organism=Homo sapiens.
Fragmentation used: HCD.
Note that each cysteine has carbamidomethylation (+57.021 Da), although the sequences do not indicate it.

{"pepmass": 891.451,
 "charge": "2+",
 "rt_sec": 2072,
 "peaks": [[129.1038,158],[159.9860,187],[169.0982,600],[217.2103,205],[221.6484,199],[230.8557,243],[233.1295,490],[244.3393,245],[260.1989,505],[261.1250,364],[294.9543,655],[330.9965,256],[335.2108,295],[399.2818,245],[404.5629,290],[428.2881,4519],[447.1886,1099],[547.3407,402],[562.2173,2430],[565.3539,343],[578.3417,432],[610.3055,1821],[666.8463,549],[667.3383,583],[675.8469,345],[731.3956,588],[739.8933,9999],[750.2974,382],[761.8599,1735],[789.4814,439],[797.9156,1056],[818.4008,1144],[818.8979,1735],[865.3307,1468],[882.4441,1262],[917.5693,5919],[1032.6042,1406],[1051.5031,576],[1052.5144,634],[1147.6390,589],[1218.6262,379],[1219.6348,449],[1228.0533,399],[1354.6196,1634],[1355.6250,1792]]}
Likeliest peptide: TSDPYADDPVRHPALK
Estimated confidence: strong
Next best: n/a
Mods: none | Monoisotopic mass: 1780.8744 Da | Explained intensity: 79% | Cleavages seen: 8 of 15 | Protein match: Sulfite oxidase, mitochondrial (SUOX, P51687) | Location: 172-187 | Protein's organism: Homo sapiens
Fragment annotation: y2 at 260.1989, y4 at 428.2881, y5 at 565.3539, y8 at 917.5693, y9 at 1032.6042, y10 at 1147.6390, y13^2 at 739.8933, b7 at 750.2974, b8 at 865.3307, b12 at 1354.6196, b14^2 at 761.8599, b15^2 at 818.4008, y1-18 at 129.1038, y13-17^2 at 731.3956, precursor-18^2 at 882.4441, int. PA at 169.0982, int. PY-28 at 233.1295, int. PY at 261.1250, int. DPYA at 447.1886, int. PYADD at 562.2173, b15^2 13C at 818.8979, b12 13C at 1355.6250